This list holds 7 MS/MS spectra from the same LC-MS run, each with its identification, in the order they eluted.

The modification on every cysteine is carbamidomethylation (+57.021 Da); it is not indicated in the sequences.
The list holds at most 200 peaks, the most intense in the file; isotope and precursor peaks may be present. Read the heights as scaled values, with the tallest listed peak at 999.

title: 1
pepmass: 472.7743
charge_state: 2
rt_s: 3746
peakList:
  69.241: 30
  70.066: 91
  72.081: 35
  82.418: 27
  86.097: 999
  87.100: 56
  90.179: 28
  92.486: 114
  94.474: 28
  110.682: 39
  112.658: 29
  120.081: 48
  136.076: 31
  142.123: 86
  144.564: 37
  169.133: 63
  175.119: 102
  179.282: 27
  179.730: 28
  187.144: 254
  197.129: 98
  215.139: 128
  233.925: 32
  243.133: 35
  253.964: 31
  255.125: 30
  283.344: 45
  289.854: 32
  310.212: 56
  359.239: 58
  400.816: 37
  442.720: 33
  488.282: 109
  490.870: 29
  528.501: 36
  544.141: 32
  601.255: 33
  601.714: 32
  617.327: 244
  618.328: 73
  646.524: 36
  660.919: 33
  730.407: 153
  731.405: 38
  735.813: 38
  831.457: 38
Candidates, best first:
#1 ITIEEAIR (very high, 99%)
Mods: none
Mass error: +0.2 ppm
Cleavages seen: 6 of 7
Order not shown by the fragments: A6-I7
Assignments: imm L/I = 86.097, imm L/I iso1 = 87.100, y1 = 175.119, a2 = 187.144, b2-H2O = 197.129, b2 = 215.139, IE internal = 243.133, b3-H2O = 310.212, y3 = 359.239, y4 = 488.282, y5 = 617.327, y5 iso1 = 618.328, y6 = 730.407, y6 iso1 = 731.405, y7 = 831.457

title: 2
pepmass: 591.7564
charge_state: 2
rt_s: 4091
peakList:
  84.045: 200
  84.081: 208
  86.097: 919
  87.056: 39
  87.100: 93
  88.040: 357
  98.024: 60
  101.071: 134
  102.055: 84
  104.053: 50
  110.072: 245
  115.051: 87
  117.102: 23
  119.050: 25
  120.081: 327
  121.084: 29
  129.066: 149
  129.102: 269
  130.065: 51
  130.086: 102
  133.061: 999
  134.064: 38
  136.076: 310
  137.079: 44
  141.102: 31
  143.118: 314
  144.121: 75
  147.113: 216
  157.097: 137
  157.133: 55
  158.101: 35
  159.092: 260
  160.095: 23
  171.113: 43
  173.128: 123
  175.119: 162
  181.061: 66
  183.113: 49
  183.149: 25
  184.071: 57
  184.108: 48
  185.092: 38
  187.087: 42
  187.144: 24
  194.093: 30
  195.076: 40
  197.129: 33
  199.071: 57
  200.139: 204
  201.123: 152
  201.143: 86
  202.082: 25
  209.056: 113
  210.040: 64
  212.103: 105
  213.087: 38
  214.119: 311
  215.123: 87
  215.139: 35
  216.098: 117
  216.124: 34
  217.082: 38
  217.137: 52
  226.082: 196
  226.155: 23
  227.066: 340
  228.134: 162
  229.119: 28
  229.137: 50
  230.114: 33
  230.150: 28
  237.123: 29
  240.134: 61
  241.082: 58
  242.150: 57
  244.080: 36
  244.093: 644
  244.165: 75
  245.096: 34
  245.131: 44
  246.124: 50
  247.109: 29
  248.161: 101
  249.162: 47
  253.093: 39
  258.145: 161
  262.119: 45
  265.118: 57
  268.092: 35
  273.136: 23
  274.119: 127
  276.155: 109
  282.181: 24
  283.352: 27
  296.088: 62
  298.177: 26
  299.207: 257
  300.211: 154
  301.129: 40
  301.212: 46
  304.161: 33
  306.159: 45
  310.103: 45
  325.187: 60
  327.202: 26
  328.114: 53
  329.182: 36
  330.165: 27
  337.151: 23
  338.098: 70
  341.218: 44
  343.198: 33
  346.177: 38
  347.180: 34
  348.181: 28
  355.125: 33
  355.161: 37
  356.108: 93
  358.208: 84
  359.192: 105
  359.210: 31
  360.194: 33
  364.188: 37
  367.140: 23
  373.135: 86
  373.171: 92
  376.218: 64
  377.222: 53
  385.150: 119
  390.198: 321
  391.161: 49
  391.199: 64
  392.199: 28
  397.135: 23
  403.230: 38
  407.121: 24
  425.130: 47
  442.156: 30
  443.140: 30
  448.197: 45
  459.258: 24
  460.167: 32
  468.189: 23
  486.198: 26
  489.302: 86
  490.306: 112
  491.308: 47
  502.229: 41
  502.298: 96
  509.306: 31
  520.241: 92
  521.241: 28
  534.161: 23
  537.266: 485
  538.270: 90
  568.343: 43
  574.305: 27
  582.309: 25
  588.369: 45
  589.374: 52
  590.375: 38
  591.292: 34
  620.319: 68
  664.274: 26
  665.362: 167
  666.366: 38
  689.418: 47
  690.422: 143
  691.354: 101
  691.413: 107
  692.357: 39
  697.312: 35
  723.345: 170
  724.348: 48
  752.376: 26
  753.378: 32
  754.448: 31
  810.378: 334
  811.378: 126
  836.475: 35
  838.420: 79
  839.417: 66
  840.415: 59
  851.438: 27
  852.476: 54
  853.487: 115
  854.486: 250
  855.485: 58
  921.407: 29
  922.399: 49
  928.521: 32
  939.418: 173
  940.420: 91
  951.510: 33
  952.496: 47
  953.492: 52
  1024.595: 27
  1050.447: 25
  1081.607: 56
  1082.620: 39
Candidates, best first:
#1 DQESWFNEK (very high, 99%)
Mods: none
Mass error: -0.6 ppm
Cleavages seen: 7 of 8
Order not shown by the fragments: D1-Q2
Assignments: imm E-H2O = 84.045, imm K-NH3 = 84.081, imm N = 87.056, a1 = 88.040, imm Q = 101.071, imm E = 102.055, imm F = 120.081, imm F iso1 = 121.084, y1-H2O = 129.102, y1-NH3 = 130.086, y1 = 147.113, imm W = 159.092, imm W iso1 = 160.095, a2 = 216.098, b2-H2O = 226.082, b2-NH3 = 227.066, b2 = 244.093, b2 iso1 = 245.096, y2-H2O = 258.145, y2 = 276.155, b3-H2O = 355.125, b3-NH3 = 356.108, b3 = 373.135, y3-NH3 = 373.171, y3 = 390.198, FNE internal = 391.161, y3 iso1 = 391.199, y3 iso2 = 392.199, b4-H2O = 442.156, b4-NH3 = 443.140, WFN internal = 448.197, b4 = 460.167, y4-NH3 = 520.241, y4-NH3 iso1 = 521.241, y4 = 537.266, y4 iso1 = 538.270, y5 = 723.345, y5 iso1 = 724.348, y6 = 810.378, y6 iso1 = 811.378, y7-H2O = 921.407, y7-NH3 = 922.399, y7 = 939.418, y7 iso1 = 940.420, y8-NH3 = 1050.447
Another precursor seems to contribute: QTLFASQVMR, charge 2, m/z 590.81; its peaks: y1 = 175.119, b2 = 230.114, y2 = 306.159, b3 = 343.198, y5 = 620.319, y6 = 691.354, y7 = 838.420, y8 = 951.510

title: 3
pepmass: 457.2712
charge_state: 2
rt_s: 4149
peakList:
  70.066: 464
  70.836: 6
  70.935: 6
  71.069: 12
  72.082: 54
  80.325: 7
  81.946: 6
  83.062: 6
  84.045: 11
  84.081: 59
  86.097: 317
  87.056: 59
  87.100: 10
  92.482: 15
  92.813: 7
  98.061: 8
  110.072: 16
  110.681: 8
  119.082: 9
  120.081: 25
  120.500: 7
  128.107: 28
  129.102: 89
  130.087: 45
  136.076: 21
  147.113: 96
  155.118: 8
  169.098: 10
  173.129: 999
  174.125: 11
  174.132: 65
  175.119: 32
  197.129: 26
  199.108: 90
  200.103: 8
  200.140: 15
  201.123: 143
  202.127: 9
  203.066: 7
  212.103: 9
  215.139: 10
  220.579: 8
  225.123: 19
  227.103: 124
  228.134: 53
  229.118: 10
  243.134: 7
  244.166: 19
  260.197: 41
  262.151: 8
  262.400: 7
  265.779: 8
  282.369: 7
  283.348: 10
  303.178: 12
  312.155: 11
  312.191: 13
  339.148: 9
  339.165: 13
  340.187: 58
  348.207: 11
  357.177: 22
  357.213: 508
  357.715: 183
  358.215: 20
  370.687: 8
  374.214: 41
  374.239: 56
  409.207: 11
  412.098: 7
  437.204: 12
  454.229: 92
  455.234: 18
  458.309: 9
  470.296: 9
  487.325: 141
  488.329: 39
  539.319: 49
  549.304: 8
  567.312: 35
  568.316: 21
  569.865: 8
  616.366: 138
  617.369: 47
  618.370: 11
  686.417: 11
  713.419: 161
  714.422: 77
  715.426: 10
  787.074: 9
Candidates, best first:
#1 SLPELNLK (very high, 99%)
Mods: none
Mass error: -0.2 ppm
Cleavages seen: 6 of 7
Order not shown by the fragments: S1-L2
Assignments: imm P = 70.066, imm P iso1 = 71.069, imm E-H2O = 84.045, imm K-NH3 = 84.081, imm L/I = 86.097, imm N = 87.056, imm L/I iso1 = 87.100, y1-H2O = 129.102, y1-NH3 = 130.087, y1 = 147.113, a2 = 173.129, a2 iso1 = 174.132, PE-CO internal = 199.108, LN-CO internal = 200.140, b2 = 201.123, b2 iso1 = 202.127, EL-CO internal = 215.139, EL-H2O internal = 225.123, PE internal = 227.103, LN internal = 228.134, EL internal = 243.134, y4++ = 244.166, y2 = 260.197, ELN-H2O internal = 339.165, LPE internal = 340.187, y6-H2O++ = 348.207, ELN internal = 357.177, y6++ = 357.213, y6++ iso1 = 357.715, y6++ iso2 = 358.215, y3 = 374.239, b4-H2O = 409.207, PELN internal = 454.229, PELN internal iso1 = 455.234, y4-NH3 = 470.296, y4 = 487.325, y4 iso1 = 488.329, PELNL internal = 567.312, PELNL internal iso1 = 568.316, y5 = 616.366, y5 iso1 = 617.369, y5 iso2 = 618.370, y6 = 713.419, y6 iso1 = 714.422, y6 iso2 = 715.426

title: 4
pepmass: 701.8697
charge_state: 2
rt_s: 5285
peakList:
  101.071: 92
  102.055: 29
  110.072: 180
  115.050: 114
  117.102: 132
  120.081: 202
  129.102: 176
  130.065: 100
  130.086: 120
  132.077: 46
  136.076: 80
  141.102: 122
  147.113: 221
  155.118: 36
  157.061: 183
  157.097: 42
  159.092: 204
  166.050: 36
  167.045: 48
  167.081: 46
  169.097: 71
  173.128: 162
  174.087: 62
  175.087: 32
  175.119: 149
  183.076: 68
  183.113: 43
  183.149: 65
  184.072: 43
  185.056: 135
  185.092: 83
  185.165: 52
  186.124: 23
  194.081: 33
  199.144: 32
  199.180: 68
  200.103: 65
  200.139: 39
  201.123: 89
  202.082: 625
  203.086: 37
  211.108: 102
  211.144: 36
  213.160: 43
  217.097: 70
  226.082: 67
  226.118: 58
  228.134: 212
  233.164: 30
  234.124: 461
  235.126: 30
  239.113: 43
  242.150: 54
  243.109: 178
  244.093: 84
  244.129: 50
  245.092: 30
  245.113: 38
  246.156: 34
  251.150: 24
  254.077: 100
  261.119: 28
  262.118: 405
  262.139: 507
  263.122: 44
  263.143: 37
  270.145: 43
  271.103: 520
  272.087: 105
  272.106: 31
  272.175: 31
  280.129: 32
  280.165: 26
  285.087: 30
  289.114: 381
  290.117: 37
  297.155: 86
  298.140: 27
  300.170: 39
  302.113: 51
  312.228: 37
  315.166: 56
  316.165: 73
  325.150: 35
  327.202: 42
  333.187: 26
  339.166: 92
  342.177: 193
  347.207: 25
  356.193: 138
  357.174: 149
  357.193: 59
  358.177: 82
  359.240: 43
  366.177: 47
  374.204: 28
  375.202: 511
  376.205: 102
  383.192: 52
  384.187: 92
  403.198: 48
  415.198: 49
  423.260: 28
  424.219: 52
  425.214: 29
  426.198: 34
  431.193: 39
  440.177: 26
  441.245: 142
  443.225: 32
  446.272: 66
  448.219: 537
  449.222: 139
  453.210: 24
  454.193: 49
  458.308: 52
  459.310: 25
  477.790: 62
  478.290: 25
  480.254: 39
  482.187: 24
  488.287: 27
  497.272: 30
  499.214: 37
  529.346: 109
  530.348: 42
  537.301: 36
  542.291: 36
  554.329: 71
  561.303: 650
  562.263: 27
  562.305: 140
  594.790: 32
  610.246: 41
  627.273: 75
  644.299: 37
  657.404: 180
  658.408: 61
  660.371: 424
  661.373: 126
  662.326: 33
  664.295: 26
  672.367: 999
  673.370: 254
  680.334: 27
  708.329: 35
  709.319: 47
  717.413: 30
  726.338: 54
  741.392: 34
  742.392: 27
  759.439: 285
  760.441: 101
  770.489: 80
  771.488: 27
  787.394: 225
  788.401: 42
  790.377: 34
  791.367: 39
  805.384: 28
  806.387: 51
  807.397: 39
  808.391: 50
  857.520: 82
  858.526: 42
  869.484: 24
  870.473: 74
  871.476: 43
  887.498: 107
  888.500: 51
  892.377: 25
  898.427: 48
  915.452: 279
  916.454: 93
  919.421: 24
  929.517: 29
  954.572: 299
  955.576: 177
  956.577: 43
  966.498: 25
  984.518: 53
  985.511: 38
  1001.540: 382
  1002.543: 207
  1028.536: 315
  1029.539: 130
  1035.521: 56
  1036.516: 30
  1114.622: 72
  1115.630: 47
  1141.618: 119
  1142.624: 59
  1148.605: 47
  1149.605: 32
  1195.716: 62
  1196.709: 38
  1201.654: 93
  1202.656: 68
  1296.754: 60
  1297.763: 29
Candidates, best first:
#1 SNSLNQVVLWDK (very high, 99%)
Mods: none
Mass error: -0.3 ppm
Cleavages seen: 10 of 11
Order not shown by the fragments: S1-N2
Assignments: imm Q = 101.071, y1-H2O = 129.102, y1-NH3 = 130.086, y1 = 147.113, imm W = 159.092, a2 = 174.087, b2-H2O = 184.072, b2-NH3 = 185.056, b2 = 202.082, b2 iso1 = 203.086, y2-H2O = 244.129, y2-NH3 = 245.113, a3 = 261.119, y2 = 262.139, y2 iso1 = 263.143, b3-H2O = 271.103, b3-NH3 = 272.087, b3-H2O iso1 = 272.106, b3 = 289.114, b3 iso1 = 290.117, NSL-H2O internal = 297.155, VVL internal = 312.228, NSL internal = 315.166, QVV internal = 327.202, NQV internal = 342.177, b4-H2O = 384.187, LWD internal = 415.198, y3-NH3 = 431.193, NQVV internal = 441.245, SLNQ internal = 443.225, y3 = 448.219, y3 iso1 = 449.222, b5-NH3 = 499.214, y4 = 561.303, y4 iso1 = 562.305, b6-NH3 = 627.273, b6 = 644.299, y5 = 660.371, y5 iso1 = 661.373, b7-NH3 = 726.338, y6 = 759.439, y6 iso1 = 760.441, y7-H2O = 869.484, y7-NH3 = 870.473, y7-NH3 iso1 = 871.476, y7 = 887.498, y7 iso1 = 888.500, y8-NH3 = 984.518, y8 = 1001.540, y8 iso1 = 1002.543, y9 = 1114.622, y9 iso1 = 1115.630, y10 = 1201.654, y10 iso1 = 1202.656
Another precursor seems to contribute: VQQAELHTGALPSIQAVALR, charge 3, m/z 701.40; its peaks: y1 = 175.119, b2 = 228.134, b3 = 356.193, y3 = 359.240, y4 = 458.308, y5 = 529.346, y6 = 657.404, y7 = 770.489, y8 = 857.520, y9 = 954.572, b10 = 1035.521, b11 = 1148.605, y12 = 1195.716, y13 = 1296.754

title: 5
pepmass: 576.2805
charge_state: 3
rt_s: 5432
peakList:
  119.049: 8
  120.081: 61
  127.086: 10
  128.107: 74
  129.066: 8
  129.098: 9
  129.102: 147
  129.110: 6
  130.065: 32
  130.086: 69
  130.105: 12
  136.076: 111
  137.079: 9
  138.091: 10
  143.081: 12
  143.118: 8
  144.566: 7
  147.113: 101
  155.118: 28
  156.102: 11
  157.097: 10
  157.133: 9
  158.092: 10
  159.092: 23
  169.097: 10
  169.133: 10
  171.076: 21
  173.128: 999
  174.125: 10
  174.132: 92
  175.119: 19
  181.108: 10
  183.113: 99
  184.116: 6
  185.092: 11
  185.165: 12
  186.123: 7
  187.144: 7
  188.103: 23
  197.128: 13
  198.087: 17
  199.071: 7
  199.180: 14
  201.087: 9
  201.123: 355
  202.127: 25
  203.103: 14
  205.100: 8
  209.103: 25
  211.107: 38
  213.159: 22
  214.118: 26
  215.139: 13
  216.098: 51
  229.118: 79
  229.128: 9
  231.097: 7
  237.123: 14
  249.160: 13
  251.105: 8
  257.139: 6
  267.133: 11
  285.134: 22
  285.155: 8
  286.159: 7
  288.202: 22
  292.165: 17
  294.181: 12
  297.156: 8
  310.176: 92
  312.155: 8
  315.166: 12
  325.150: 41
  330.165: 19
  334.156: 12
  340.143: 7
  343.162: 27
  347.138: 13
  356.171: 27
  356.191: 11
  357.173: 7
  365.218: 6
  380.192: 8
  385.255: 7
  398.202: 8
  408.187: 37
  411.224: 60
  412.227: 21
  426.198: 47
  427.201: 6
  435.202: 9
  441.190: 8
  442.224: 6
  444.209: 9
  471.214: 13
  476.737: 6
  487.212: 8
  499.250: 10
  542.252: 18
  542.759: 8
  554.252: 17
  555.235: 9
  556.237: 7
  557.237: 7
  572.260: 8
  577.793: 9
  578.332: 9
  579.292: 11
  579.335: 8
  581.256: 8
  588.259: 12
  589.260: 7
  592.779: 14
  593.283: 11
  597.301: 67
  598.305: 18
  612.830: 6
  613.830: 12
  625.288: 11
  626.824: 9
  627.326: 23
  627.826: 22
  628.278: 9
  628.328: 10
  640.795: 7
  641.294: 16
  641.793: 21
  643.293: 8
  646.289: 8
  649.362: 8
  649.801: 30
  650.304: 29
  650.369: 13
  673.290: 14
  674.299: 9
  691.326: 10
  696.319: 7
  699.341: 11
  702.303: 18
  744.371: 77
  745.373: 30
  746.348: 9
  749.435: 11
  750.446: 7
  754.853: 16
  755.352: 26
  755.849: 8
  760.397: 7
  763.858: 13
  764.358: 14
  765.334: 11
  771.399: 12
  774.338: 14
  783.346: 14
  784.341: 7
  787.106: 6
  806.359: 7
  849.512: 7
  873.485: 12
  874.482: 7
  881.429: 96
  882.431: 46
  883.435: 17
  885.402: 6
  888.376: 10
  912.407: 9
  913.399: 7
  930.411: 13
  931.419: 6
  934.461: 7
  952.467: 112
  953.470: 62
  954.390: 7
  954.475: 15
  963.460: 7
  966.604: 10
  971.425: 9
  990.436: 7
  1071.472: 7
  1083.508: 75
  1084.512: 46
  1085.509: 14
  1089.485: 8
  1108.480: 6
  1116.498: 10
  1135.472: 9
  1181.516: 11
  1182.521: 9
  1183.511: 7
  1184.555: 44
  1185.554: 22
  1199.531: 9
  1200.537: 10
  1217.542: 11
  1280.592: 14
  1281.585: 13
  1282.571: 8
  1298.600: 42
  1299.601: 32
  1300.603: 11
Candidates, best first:
#1 TVEVNTMAHFWTYK (very high, 99%)
Mods: none
Mass error: +0.7 ppm
Cleavages seen: 12 of 13
Order not shown by the fragments: T1-V2
Assignments: imm F = 120.081, y1-H2O = 129.102, y1-NH3 = 130.086, imm Y = 136.076, imm Y iso1 = 137.079, y1 = 147.113, imm W = 159.092, a2 = 173.128, a2 iso1 = 174.132, AH-CO internal = 181.108, b2-H2O = 183.113, b2-H2O iso1 = 184.116, VN-CO internal = 186.123, NT-CO internal = 188.103, NT-H2O internal = 198.087, b2 = 201.123, b2 iso1 = 202.127, AH internal = 209.103, VE-H2O internal = 211.107, VN internal = 214.118, NT internal = 216.098, VE internal = 229.118, HF-CO internal = 257.139, HF internal = 285.134, y2-H2O = 292.165, VNT-H2O internal = 297.156, y2 = 310.176, b3-H2O = 312.155, VNT internal = 315.166, EVN-H2O internal = 325.150, b3 = 330.165, FW internal = 334.156, MAH internal = 340.143, EVN internal = 343.162, NTM internal = 347.138, AHF internal = 356.171, AHF internal iso1 = 357.173, y3 = 411.224, y3 iso1 = 412.227, FWT internal = 435.202, TMAH internal = 441.190, EVNT internal = 444.209, HFW internal = 471.214, y7++ = 476.737, MAHF internal = 487.212, y8++ = 542.252, y8++ iso1 = 542.759, HFWT internal = 572.260, y4-H2O = 579.292, y9++ = 592.779, y9++ iso1 = 593.283, y4 = 597.301, y4 iso1 = 598.305, y10-H2O++ = 640.795, y10-NH3++ = 641.294, y10-NH3++ iso1 = 641.793, y10++ = 649.801, y10++ iso1 = 650.304, y11++ = 699.341, y5 = 744.371, y5 iso1 = 745.373, y12-H2O++ = 754.853, y12-NH3++ = 755.352, y12-NH3++ iso1 = 755.849, y12++ = 763.858, y12++ iso1 = 764.358, y6 = 881.429, y6 iso1 = 882.431, y6 iso2 = 883.435, y7-H2O = 934.461, y7 = 952.467, y7 iso1 = 953.470, y7 iso2 = 954.475, y8 = 1083.508, y8 iso1 = 1084.512, y8 iso2 = 1085.509, y9 = 1184.555, y9 iso1 = 1185.554, y10-H2O = 1280.592, y10-H2O iso1 = 1281.585, y10 = 1298.600, y10 iso1 = 1299.601, y10 iso2 = 1300.603

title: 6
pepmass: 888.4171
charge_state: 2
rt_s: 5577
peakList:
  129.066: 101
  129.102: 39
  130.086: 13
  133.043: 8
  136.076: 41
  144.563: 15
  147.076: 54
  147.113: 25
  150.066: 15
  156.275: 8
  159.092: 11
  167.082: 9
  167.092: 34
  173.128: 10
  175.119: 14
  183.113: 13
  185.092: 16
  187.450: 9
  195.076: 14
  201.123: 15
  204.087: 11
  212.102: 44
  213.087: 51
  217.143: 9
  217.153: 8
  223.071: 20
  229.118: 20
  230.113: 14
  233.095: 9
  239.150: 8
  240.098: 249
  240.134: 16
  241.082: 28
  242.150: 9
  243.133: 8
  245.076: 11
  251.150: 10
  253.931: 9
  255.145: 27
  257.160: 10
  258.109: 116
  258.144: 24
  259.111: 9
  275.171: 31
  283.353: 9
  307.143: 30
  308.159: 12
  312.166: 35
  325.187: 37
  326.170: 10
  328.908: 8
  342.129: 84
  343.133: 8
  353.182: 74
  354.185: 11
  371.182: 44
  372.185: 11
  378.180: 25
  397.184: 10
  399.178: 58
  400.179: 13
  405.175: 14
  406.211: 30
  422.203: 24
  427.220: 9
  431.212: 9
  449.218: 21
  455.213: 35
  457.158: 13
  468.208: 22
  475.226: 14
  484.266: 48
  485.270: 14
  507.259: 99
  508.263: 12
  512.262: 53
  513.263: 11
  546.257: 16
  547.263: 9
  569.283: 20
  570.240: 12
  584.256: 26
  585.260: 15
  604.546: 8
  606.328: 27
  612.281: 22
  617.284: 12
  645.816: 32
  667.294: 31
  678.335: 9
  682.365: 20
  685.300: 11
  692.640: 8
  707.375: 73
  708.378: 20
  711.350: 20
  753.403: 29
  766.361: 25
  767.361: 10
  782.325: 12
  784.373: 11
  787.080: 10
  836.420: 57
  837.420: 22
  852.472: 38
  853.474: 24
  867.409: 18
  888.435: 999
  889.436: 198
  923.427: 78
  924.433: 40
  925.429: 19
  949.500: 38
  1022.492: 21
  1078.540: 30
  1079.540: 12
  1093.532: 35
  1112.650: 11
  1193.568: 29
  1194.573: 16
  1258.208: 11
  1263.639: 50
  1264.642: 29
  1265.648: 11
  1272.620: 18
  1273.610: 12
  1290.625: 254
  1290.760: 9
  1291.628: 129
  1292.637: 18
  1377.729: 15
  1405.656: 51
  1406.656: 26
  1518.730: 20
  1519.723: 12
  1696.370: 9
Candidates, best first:
#1 EQLDPDELETVTMQK (high, 90%)
Mods: none
Mass error: -5.5 ppm
Cleavages seen: 13 of 14
Order not shown by the fragments: E1-Q2
Assignments: y1-H2O = 129.102, y1-NH3 = 130.086, y1 = 147.113, TV-CO internal = 173.128, TV-H2O internal = 183.113, DP-CO internal = 185.092, TV internal = 201.123, DP internal = 213.087, LD internal = 229.118, a2 = 230.113, TM internal = 233.095, b2-H2O = 240.098, b2-NH3 = 241.082, QL internal = 242.150, EL internal = 243.133, DE internal = 245.076, y2-H2O = 257.160, b2 = 258.109, y2-NH3 = 258.144, b2 iso1 = 259.111, y2 = 275.171, LDP internal = 326.170, PDE internal = 342.129, PDE internal iso1 = 343.133, b3-H2O = 353.182, b3-H2O iso1 = 354.185, y3 = 406.211, ETVT internal = 431.212, PDEL internal = 455.213, DPDE internal = 457.158, b4-H2O = 468.208, y4 = 507.259, y4 iso1 = 508.263, PDELE internal = 584.256, PDELE internal iso1 = 585.260, y5 = 606.328, y11++ = 645.816, PDELET internal = 685.300, y6 = 707.375, y6 iso1 = 708.378, y7 = 836.420, y7 iso1 = 837.420, y8 = 949.500, y9 = 1078.540, y9 iso1 = 1079.540, y10 = 1193.568, y10 iso1 = 1194.573, y11-H2O = 1272.620, y11 = 1290.625, y11 iso1 = 1291.628, y11 iso2 = 1292.637, y12 = 1405.656, y12 iso1 = 1406.656, y13 = 1518.730, y13 iso1 = 1519.723

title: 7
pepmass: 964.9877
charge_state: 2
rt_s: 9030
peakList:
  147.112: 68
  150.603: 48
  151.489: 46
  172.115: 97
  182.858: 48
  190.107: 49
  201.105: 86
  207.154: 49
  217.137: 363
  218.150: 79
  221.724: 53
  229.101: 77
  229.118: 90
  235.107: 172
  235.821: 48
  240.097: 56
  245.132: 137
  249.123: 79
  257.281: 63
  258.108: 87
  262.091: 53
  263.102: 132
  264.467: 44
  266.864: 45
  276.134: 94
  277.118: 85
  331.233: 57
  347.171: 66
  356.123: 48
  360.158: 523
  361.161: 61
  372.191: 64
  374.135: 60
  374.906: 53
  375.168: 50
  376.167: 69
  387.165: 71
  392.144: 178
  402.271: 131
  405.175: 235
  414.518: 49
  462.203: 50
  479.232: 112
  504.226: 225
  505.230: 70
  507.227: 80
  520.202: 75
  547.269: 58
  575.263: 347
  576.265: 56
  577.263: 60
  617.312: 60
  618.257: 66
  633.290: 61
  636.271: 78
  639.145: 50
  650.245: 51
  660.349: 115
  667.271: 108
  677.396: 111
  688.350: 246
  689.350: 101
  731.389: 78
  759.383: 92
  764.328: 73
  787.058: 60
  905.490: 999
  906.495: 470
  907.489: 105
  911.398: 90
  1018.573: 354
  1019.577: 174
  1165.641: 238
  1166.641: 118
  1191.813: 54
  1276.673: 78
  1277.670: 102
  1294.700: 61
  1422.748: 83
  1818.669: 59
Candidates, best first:
#1 MLDFEQFLPMFQAIAK (very high, 99%)
Mods: none
Mass error: +1.7 ppm
Cleavages seen: 12 of 15
Order not shown by the fragments: M1-L2, P9-M10, F11-Q12
Assignments: y1 = 147.112, PM-CO internal = 201.105, a2 = 217.137, y2 = 218.150, PM internal = 229.101, LD internal = 229.118, DF-CO internal = 235.107, EQ-H2O internal = 240.097, b2 = 245.132, FE-CO internal = 249.123, EQ internal = 258.108, DF internal = 263.102, QF internal = 276.134, FE internal = 277.118, y3 = 331.233, FQA internal = 347.171, b3 = 360.158, b3 iso1 = 361.161, DFE-H2O internal = 374.135, PMF internal = 376.167, FEQ-H2O internal = 387.165, DFE internal = 392.144, y4 = 402.271, FEQ internal = 405.175, a4 = 479.232, PMFQ internal = 504.226, LDFE internal = 505.230, b4 = 507.227, DFEQ internal = 520.202, PMFQA internal = 575.263, PMFQA internal iso1 = 576.265, b5-H2O = 618.257, b5 = 636.271, y6 = 677.396, PMFQAI internal = 688.350, PMFQAI internal iso1 = 689.350, b6 = 764.328, y8 = 905.490, y8 iso1 = 906.495, b7 = 911.398, y9 = 1018.573, y9 iso1 = 1019.577, y10 = 1165.641, y10 iso1 = 1166.641, y11-NH3 = 1276.673, y11-NH3 iso1 = 1277.670, y12 = 1422.748

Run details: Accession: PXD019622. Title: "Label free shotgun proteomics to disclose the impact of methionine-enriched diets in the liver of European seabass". Taxon: Dicentrarchus labrax. Conditions of this sample: material: liver; time: 85 days of feeding. Proteins were proteolysed with trypsin. Acquired on Q Exactive.